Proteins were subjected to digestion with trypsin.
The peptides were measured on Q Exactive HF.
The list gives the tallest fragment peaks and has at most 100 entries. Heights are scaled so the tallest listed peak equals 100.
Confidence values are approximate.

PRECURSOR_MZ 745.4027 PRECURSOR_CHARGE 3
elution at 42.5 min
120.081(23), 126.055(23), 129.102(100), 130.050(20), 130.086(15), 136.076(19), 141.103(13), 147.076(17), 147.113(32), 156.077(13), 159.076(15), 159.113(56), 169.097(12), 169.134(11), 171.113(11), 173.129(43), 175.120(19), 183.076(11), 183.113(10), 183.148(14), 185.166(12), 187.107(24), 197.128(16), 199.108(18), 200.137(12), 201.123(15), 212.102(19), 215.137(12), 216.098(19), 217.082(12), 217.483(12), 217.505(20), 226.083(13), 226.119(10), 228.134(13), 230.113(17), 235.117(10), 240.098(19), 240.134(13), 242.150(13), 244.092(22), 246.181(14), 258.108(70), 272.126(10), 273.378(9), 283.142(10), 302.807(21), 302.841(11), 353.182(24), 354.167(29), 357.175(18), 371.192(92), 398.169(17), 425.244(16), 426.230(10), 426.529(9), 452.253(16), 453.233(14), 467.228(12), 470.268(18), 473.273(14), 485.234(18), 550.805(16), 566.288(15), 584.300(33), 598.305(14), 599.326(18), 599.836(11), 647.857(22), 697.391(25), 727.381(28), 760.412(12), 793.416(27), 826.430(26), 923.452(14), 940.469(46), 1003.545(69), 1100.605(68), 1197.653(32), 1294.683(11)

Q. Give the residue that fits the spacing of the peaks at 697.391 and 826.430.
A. The spacing comes out at 129.039. That corresponds to glutamate (E), residue mass 129.043.

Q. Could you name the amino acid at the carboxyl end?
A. The residue is arginine (R).

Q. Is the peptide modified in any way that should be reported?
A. None to report.

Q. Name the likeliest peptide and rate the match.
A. VPTASQIENPPPPLSSTKTNR
Match confidence: good
Runners-up: none in contention

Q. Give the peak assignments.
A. a2 (169.134); y1 (175.120); b2 (197.128); internal QIE-18 (353.182); internal IEN (357.175); internal QIE (371.192); internal QIEN (485.234); y10^2+ (550.805); b6-18 (566.288); b6 (584.300); y11^2+ (599.326); y12^2+ (647.857); b7 (697.391); y7 (793.416); b8 (826.430); b9-17 (923.452); b9 (940.469); y9 (1003.545); y10 (1100.605); y11 (1197.653)

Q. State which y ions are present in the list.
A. y1, y7, y9, y10, y11 and y12.

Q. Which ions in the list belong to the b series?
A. b2, b6, b7, b8 and b9.

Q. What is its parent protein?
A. Sphingolipid long chain base-responsive protein PIL1 (IFM53868_08734, A0ABQ1B9J7, Aspergillus udagawae), residues 12 to 32 (shared; other genes: 4).

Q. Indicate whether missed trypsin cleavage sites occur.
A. The number of missed sites is 1: after K18.